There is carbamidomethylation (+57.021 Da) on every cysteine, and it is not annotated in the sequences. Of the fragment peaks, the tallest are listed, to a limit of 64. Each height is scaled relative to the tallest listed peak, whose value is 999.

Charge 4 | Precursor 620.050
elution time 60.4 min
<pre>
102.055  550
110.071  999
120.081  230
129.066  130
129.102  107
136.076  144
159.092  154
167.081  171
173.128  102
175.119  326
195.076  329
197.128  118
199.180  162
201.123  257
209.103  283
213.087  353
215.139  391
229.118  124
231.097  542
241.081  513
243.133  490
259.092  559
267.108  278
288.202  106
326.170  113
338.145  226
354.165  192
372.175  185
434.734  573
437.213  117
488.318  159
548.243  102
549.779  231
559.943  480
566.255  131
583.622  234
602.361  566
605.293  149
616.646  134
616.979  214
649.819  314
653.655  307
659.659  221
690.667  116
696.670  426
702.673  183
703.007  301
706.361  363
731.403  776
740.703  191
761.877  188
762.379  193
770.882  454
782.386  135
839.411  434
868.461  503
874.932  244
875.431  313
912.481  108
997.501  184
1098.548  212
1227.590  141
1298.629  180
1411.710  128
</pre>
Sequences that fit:
  EELEEVAHELAETEHENTVLR [0.99]
Modified residues: none | From protein: Outer dense fiber protein 2 (ODF2, Q5BJF6) | Species: Homo sapiens | Neutral mass: 2476.171 Da | Order not fixed by the main ion series: T18-V19
What each peak is: immonium H at 110.07; y6 at 731.40; y7^2 at 434.73; y5 at 602.36; b2 at 259.09; a1 at 102.06; a2 at 231.10; b2-H2O at 241.08; y7 at 868.46; internal EL at 243.13; y14^3 at 559.94; y13^2 at 770.88; y14^2 at 839.41; internal EL-CO at 215.14; y12^2 at 706.36; y1 at 175.12; y11^2 at 649.82; y15^2 M+1 at 875.43; y18^3 M+1 at 703.01; internal AH at 209.10; internal HE at 267.11; internal TV at 201.12; y15^2 at 874.93; y15^3 at 583.62; y9^2 at 549.78; internal AHE at 338.15; y17^3 at 659.66; y16^3 M+1 at 616.98; y9 at 1098.55; y13-H2O^2 M+1 at 762.38; b3-H2O at 354.17; y13-H2O^2 at 761.88; b3 at 372.18; y8 at 997.50; y18^3 at 702.67; y11 at 1298.63; y4 at 488.32; y10-H2O^2 at 605.29; y10 at 1227.59; y16^3 at 616.65; y12 at 1411.71; internal EV at 229.12; internal EVAH at 437.21; y2 at 288.20; internal TV-CO at 173.13

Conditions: The sample originates from Homo sapiens. Recorded for this sample: strain: HEK293; material: cells; extract: total proteome; method: SILAC labelling; fraction: 06. Cleavage enzyme: trypsin. How were the ions fragmented? By HCD.